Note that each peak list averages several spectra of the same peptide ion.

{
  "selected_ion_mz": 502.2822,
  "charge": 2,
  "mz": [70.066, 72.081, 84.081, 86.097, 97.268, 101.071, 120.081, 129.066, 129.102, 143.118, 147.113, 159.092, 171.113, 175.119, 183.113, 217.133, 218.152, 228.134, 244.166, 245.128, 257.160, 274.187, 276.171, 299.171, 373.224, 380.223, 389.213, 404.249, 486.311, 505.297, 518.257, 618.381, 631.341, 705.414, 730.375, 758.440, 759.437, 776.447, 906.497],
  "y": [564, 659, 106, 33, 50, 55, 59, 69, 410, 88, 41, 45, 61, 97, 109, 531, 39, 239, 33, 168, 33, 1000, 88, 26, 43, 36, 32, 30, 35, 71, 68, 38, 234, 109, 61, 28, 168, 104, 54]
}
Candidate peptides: {"PFKLEDVR": "99%"}
Monoisotopic mass: 1002.5498 Da; Bond coverage: 7 of 7; Species: Escherichia coli; Stretches of unproven order: none
Matched peaks: 70.066 is imm. P, 72.081 is imm. V, 84.081 is imm. K-NH3, 86.097 is imm. L/I, 120.081 is imm. F, 175.119 is y1, 217.133 is a2, 245.128 is b2, 257.160 is y2-NH3, 274.187 is y2, 276.171 is internal FK, 299.171 is b5-H2O(2+), 373.224 is b3, 380.223 is y6(2+), 389.213 is y3, 486.311 is b4, 518.257 is y4, 631.341 is y5, 730.375 is b6, 759.437 is y6, 906.497 is y7

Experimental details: Organism: Escherichia coli. Peptides were fragmented with HCD.